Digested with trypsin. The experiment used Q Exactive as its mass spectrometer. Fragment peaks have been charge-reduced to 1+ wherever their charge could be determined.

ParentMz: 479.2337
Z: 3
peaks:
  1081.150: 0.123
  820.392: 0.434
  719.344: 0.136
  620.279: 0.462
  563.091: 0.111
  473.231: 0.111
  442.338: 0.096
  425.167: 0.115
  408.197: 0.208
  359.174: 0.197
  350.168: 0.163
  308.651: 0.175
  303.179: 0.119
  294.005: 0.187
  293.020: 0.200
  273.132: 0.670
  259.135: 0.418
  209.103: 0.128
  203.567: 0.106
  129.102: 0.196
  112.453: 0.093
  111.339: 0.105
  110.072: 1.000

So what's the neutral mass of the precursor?
Evaluating 3 × (m/z − 1.00728) gives 1434.679 Da.

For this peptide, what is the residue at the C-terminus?
R, that is, arginine.

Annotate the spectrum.
| m/z | ion |
|---|---|
| 303.18 | y2 |
| 620.28 | y5 |
| 719.34 | y6 |
| 820.39 | y7 |
| 209.10 | b2 |
| 408.20 | b4 |
| 273.13 | b5++ |
| 308.65 | b6++ |
| 359.17 | b7++ |
| 350.17 | b7-H2O++ |
| 473.23 | p-H2O+++ |
| 110.07 | imm. H |

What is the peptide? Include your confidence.
HAAQHATVGMEQR (confidence 0.99)

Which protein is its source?
Nucleoporin Nup133/Nup155-like C-terminal domain-containing protein (NEMVEDRAFT_v1g242878, A7S4X1), residues 80 to 92.

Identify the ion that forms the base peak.
m/z 110.072 = imm. H; the immonium ion of histidine.

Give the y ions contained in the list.
y2, y5, y6 and y7.

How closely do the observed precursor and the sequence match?
Computed m/z 479.2335, giving +0.4 ppm error.